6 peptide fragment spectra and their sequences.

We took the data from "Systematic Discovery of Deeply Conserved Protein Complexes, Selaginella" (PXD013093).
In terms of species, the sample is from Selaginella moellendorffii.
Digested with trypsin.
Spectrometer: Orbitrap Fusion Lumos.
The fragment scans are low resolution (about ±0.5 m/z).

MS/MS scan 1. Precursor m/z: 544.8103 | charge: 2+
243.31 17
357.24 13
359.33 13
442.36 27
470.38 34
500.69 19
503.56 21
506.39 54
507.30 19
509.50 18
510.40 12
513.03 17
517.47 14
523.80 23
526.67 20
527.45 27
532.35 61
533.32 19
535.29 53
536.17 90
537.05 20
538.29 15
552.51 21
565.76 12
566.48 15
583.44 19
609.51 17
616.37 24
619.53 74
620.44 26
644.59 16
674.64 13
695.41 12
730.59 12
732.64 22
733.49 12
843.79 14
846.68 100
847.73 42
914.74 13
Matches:
- LENLIM(+15.99)LAR (prob. 0.99)
Fragment annotation:
846.68  y7
536.17  precursor-H2O²⁺
619.53  y5
506.39  y4
847.73  y7 iso1
470.38  b4
620.44  y5 iso1
732.64  y6
583.44  b5
507.30  y4 iso1
243.31  b2
566.48  b5-NH3
914.74  b8
357.24  b3
359.33  y3
733.49  y6 iso1
730.59  b6

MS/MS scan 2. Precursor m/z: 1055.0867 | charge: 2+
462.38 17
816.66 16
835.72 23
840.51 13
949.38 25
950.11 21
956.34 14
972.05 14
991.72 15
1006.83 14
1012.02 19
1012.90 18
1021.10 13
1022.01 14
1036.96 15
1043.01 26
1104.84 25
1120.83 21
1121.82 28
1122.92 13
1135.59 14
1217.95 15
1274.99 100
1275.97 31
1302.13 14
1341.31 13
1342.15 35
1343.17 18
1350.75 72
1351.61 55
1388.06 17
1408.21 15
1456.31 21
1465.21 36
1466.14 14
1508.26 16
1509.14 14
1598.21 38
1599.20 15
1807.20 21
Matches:
- AVGGLNPLIGLLQDEYAPIR (prob. 0.90)
Fragment annotation:
1274.99  y11
1598.21  y14
1275.97  y11 iso1
1104.84  y9
835.72  b9
1807.20  y16-H2O
1388.06  y12
1599.20  y14 iso1
991.72  y8
1217.95  y10

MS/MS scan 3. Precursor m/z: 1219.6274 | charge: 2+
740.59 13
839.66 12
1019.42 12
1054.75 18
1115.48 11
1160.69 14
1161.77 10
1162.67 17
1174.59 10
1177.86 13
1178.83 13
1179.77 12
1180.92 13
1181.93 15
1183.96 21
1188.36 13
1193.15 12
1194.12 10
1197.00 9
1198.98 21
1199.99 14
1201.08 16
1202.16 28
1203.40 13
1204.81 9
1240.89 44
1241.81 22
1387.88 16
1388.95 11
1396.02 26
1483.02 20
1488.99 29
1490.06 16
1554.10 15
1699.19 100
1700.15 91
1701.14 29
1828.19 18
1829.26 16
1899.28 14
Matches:
- ELLLAAEPITFGEGSAYVTDVSR (prob. 0.90)
Fragment annotation:
1699.19  y16
1700.15  y16 iso1
1240.89  y12
1488.99  y14
1241.81  y12 iso1
1183.96  y11
1198.98  b11
1828.19  y17
1054.75  y10
1387.88  y13
1829.26  y17 iso1
1490.06  y14 iso1
1899.28  y18
1199.99  b11 iso1
1180.92  b11-H2O
740.59  b7
839.66  y7
1388.95  y13 iso1

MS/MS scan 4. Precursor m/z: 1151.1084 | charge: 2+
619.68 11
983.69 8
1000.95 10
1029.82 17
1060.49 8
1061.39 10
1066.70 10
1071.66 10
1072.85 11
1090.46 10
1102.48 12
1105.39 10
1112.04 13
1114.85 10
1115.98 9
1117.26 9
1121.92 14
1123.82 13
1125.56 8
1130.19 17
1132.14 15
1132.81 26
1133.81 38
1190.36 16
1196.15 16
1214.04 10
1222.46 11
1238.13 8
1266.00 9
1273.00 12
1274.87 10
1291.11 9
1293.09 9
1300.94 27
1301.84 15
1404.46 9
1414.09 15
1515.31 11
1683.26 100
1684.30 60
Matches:
- QLDYVPATISALEEVVQAAAGR (prob. 0.90)
Fragment annotation:
1683.26  y17
1684.30  y17 iso1
1300.94  y13
1029.82  y10
1301.84  y13 iso1
1414.09  y14
1273.00  b12
619.68  b5
1214.04  y12

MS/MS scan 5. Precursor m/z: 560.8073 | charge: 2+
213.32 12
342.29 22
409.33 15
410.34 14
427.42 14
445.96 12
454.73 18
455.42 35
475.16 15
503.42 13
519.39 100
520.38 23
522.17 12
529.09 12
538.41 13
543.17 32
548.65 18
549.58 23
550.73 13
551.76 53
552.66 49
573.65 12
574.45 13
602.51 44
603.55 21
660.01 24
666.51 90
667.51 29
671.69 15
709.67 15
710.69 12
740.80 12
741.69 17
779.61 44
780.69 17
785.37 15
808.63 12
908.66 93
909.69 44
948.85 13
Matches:
- LVELFPM(+15.99)QK (prob. 0.99)
Fragment annotation:
519.39  y4
908.66  y7
666.51  y5
551.76  precursor-H2O²⁺
602.51  b5
909.69  y7 iso1
779.61  y6
455.42  b4
667.51  y5 iso1
520.38  y4 iso1
342.29  b3
603.55  b5 iso1
780.69  y6 iso1
427.42  a4
574.45  a5
213.32  b2

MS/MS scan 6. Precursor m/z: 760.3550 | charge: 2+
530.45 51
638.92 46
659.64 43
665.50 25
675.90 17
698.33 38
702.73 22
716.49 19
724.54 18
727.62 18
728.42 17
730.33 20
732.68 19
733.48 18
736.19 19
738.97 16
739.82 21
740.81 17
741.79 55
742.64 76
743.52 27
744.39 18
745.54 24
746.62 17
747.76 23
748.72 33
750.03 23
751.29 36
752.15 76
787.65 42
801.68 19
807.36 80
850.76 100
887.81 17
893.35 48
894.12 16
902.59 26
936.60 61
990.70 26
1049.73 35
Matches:
- NENLFDKEPEER (prob. 0.99)
Fragment annotation:
530.45  y4
638.92  y10²⁺
659.64  y5
787.65  y6
751.29  precursor-H2O²⁺
1049.73  y8
990.70  b8
902.59  y7
716.49  b6-NH3